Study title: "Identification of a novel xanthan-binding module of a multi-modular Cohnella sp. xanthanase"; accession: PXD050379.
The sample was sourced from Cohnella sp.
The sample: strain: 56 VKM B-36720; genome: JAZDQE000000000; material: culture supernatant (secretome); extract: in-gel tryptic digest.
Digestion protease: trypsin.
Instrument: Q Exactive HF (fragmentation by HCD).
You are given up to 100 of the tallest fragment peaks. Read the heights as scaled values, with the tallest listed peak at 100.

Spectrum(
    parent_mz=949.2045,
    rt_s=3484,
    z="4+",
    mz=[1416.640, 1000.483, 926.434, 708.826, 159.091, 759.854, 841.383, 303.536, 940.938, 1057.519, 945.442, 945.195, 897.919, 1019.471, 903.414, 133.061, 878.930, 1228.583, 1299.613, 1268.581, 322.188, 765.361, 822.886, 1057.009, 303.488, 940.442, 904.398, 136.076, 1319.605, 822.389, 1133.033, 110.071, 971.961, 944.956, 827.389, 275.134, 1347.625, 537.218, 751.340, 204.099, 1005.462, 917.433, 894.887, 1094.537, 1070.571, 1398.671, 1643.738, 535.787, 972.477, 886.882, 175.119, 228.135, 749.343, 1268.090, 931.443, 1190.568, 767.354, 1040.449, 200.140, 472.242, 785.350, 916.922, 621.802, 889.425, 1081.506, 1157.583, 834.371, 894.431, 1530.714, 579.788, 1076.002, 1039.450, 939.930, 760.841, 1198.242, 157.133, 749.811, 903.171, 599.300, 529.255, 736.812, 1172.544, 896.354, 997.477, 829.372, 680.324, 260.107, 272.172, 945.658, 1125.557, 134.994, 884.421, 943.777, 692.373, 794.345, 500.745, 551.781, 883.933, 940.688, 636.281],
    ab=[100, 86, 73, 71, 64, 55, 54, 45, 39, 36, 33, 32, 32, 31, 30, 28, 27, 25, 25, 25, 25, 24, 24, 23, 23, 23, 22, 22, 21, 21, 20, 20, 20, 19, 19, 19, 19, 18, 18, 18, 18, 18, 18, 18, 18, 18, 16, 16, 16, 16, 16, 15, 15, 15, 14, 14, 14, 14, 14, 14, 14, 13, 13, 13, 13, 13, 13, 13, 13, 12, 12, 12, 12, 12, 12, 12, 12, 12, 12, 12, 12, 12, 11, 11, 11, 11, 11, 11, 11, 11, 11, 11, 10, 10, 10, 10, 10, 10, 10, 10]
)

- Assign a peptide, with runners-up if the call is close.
  LAHEQLHNGTGTGSDYLGWINLPFDYDKEEFAR
P(correct): 0.99

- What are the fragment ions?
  [(1416.640, "y11"), (1000.483, "b9"), (926.434, "b18++"), (708.826, "y11++"), (159.091, "immonium W"), (759.854, "b15++"), (841.383, "b16++"), (1057.519, "y17++ 13C"), (897.919, "b17++"), (1019.471, "b19++"), (903.414, "y31++++ 13C"), (878.930, "y14++"), (1299.613, "b13-NH3"), (1268.581, "y21++ 13C"), (322.188, "b3"), (765.361, "y12++"), (822.886, "y13++ 13C"), (1057.009, "y17++"), (136.076, "immonium Y"), (1319.605, "y10"), (822.389, "y13++"), (1133.033, "b21++"), (110.071, "immonium H"), (971.961, "y15++"), (944.956, "p-NH3++++"), (751.340, "b15-NH3++"), (917.433, "b18-H2O++"), (1643.738, "y13"), (175.119, "y1"), (228.135, "internal IN"), (1268.090, "y21++"), (1040.449, "y8-NH3"), (200.140, "internal IN-CO"), (472.242, "b8++"), (621.802, "b12-NH3++"), (889.425, "b17-NH3++"), (894.431, "y7"), (579.788, "b11++"), (1076.002, "b20++"), (157.133, "a2"), (903.171, "y31++++"), (529.255, "y8++"), (1172.544, "y9"), (692.373, "b6"), (500.745, "b9++")]